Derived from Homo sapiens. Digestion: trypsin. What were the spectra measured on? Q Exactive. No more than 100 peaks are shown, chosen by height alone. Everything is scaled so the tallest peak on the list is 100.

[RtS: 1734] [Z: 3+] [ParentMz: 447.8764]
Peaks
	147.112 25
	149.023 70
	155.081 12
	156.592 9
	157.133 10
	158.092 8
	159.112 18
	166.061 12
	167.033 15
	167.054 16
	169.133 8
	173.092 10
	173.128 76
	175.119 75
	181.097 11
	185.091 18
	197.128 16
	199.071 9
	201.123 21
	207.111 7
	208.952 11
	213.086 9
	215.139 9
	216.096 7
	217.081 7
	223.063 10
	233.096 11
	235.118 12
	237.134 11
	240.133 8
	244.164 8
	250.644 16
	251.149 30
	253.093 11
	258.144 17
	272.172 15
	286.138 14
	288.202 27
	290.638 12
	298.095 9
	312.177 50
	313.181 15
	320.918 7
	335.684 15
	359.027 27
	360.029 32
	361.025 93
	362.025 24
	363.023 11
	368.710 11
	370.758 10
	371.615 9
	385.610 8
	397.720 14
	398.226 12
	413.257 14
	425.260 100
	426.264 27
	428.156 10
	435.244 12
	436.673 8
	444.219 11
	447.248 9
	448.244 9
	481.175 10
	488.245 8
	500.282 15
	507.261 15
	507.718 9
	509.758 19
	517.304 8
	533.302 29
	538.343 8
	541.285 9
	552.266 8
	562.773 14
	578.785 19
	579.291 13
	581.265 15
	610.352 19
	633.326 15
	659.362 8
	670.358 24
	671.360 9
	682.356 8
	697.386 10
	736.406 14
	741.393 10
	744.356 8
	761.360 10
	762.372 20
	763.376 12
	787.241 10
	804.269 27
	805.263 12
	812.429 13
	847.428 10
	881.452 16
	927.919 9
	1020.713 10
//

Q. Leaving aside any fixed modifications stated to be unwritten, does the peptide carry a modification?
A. Yes, it has carbamidomethylation on C2.

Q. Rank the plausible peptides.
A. {"YC(cam)HDNNIIHR": 0.99}

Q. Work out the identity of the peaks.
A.
175.119	y1
312.177	y2
156.592	y2 2+
425.260	y3
538.343	y4
881.452	y7
509.758	y8 2+
804.269	b6
158.092	y1-NH3
581.265	y9-NH3 2+
787.241	b6-NH3
481.175	internal HDNN
313.181	y2 isotope
426.264	y3 isotope

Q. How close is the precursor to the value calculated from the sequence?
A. Computed m/z 447.8754, giving +2.2 ppm error.

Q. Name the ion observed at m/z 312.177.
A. Peak m/z 312.177 -> y2: the last 2 residues (HR), charge 1+.

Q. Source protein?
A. Peripheral plasma membrane protein CASK (CASK, O14936), residues 131 to 140.